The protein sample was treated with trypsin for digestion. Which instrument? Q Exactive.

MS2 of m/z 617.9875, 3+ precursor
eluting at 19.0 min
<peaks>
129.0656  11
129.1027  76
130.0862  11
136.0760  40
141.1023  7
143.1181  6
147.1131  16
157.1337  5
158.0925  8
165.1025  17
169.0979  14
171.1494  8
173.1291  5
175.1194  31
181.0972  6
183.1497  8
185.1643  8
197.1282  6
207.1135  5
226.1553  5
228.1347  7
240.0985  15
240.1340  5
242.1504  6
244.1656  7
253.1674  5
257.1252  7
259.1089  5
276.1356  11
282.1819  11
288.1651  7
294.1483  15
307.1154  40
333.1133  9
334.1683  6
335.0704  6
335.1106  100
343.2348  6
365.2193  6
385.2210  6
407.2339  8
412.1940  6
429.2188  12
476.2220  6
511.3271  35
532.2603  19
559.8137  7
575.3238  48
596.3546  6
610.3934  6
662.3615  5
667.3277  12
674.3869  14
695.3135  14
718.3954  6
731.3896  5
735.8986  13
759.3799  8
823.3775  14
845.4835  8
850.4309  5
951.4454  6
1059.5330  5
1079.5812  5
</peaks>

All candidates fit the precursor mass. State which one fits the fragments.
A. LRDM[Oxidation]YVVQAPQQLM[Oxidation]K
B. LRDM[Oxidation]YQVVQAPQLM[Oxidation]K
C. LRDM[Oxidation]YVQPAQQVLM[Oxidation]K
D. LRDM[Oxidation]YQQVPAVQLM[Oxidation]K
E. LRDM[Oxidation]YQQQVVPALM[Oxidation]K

It is E, LRDM[Oxidation]YQQQVVPALM[Oxidation]K. Matched fragment ions of the b and y series: 6 for A, 8 for B, 6 for C, 10 for D and 13 for E.

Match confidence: 0.99
Annotation: y1 147.1131 | y2 294.1483 | y3 407.2339 | y5 575.3238 | y5 2+ 288.1651 | y6 674.3869 | b3 385.2210 | b4 532.2603 | b5 695.3135 | b6 823.3775 | b6 2+ 412.1940 | b7 951.4454 | b7 2+ 476.2220 | y1-H2O 129.1027 | y1-NH3 130.0862 | y2-H2O 276.1356 | y3-CH4SO 343.2348 | y5-CH4SO 511.3271 | y6-CH4SO 610.3934 | b2-NH3 253.1674 | b6-CH4SO 759.3799 | a5 667.3277 | PAL internal 282.1819 | PALM[Oxidation] internal 429.2188 | imm Y 136.0760